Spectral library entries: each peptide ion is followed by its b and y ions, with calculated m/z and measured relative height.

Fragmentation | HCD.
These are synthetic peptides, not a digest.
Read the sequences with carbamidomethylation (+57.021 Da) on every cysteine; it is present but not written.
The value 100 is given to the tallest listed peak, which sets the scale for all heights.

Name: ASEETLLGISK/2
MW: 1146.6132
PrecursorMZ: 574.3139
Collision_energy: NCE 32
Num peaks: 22
147.113 12 y1
159.076 37 b2
234.145 66 y2
288.119 10 b3
315.713 1 y6²⁺
347.229 13 y3
366.237 2 y7²⁺
404.250 100 y4
417.162 7 b4
430.758 1 y8²⁺
495.279 1 y9²⁺
517.334 75 y5
518.209 4 b5
538.795 2 y10²⁺
630.419 43 y6
631.293 3 b6
731.466 83 y7
744.377 1 b7
801.399 2 b8
860.509 74 y8
989.551 40 y9
1076.583 12 y10

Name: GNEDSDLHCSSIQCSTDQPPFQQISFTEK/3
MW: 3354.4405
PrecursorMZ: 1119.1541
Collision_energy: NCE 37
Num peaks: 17
147.113 47 y1
172.072 10 b2
276.155 23 y2
377.203 49 y3
524.271 29 y4
611.304 100 y5
661.343 67 y11²⁺
724.388 38 y6
725.372 19 y12²⁺
852.446 22 y7
868.343 32 b8
980.505 20 y8
1028.374 38 b9
1202.438 33 b11
1224.626 53 y10
1321.679 81 y11
1443.580 21 b13

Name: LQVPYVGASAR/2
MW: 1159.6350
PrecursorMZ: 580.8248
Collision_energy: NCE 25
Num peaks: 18
175.119 1 y1
242.150 70 b2
333.188 1 y3
341.218 27 b3
404.225 1 y4
410.719 12 y8²⁺
438.271 1 b4
460.253 14 y9²⁺
461.247 5 y5
524.283 1 y10²⁺
560.315 3 y6
601.334 1 b5
700.403 2 b6
723.378 3 y7
757.424 1 b7
820.431 100 y8
919.500 26 y9
1047.558 1 y10

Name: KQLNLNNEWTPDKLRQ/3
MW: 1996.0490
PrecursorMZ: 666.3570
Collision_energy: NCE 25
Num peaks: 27
147.076 89 y1
257.161 4 b2
272.682 6 y4²⁺
370.245 7 b3
378.722 66 y6²⁺
413.233 7 b7²⁺
416.262 4 y3
429.246 19 y7²⁺
477.754 14 b8²⁺
522.285 28 y8²⁺
544.357 9 y4
570.793 11 b9²⁺
586.807 6 y9²⁺
597.372 5 b5
621.317 16 b10²⁺
643.828 10 y10²⁺
700.849 11 y11²⁺
756.436 100 y6
814.413 23 y13²⁺
825.458 7 b7
857.484 26 y7
870.955 56 y14²⁺
925.997 29 b15²⁺
934.984 58 y15²⁺
954.500 32 b8
1043.563 8 y8
1241.627 6 b10

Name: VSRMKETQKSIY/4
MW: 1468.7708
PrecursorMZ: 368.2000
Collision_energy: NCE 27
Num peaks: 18
182.081 100 y1
187.108 1 b2
295.165 5 y2
343.209 2 b3
366.197 12 b6²⁺
392.545 16 b10³⁺
416.721 6 b7²⁺
430.240 4 b11³⁺
457.575 72 y11³⁺
474.249 3 b4
480.750 5 b8²⁺
510.292 11 y4
544.798 32 b9²⁺
588.314 43 b10²⁺
602.344 8 b5
731.387 5 b6
739.398 3 y6
960.493 6 b8

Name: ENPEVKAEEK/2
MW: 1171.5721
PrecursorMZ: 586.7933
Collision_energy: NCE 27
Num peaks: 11
147.113 15 y1
244.093 24 b2
276.155 20 y2
465.251 100 y8²⁺
470.188 7 b4
476.235 7 y4
522.272 10 y9²⁺
604.330 10 y5
703.398 9 y6
929.494 67 y8
1026.474 7 b9

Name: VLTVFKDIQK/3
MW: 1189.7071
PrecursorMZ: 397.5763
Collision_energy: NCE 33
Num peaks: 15
147.113 37 y1
213.160 27 b2
275.171 20 y2
314.207 5 b3
316.192 3 y5²⁺
388.255 25 y3
389.727 36 y6²⁺
439.261 22 y7²⁺
489.785 35 y8²⁺
503.282 46 y4
546.327 11 y9²⁺
631.377 41 y5
778.446 100 y6
877.514 26 y7
978.562 9 y8